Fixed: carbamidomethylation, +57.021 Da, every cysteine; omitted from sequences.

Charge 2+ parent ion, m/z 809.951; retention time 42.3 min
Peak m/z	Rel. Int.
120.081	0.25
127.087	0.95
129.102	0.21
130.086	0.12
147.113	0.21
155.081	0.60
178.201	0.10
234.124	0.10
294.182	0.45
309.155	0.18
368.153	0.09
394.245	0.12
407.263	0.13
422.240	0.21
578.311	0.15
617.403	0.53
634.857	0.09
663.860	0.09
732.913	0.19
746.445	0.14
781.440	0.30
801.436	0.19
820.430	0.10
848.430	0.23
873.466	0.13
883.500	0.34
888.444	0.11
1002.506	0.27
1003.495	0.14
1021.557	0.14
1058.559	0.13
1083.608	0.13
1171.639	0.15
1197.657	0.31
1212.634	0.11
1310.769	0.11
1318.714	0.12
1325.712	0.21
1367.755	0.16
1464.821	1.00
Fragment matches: immonium F 120.081, a_2 127.087, y_1-H2O 129.102, y_1-NH3 130.086, y_1 147.113, b_2 155.081, b_3-H2O 234.124, y_2 294.182, b_4 309.155, a_5 394.245, y_3 407.263, b_5 422.240, y_5 617.403, y_13 2+ 732.913, y_6 746.445, y_14 2+ 781.440, precursor-NH3 2+ 801.436, b_9 873.466, y_7 883.500, b_10 1002.506, y_9 1083.608, y_10 1197.657, b_12 1212.634, b_13 1325.712, y_12 1367.755, y_13 1464.821
Sequence: GPPGLNSIHEPLLFK, probability 0.99
Calculated monoisotopic mass: 1617.8879 Da; Share of listed intensity explained: 81%; Observed mass: 1617.887 Da

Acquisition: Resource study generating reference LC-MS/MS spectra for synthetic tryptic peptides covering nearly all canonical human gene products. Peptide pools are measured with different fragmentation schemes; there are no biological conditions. Experimental condition: run type: standard. Peptide fragmentation: HCD. Sample: chemically synthesised peptides.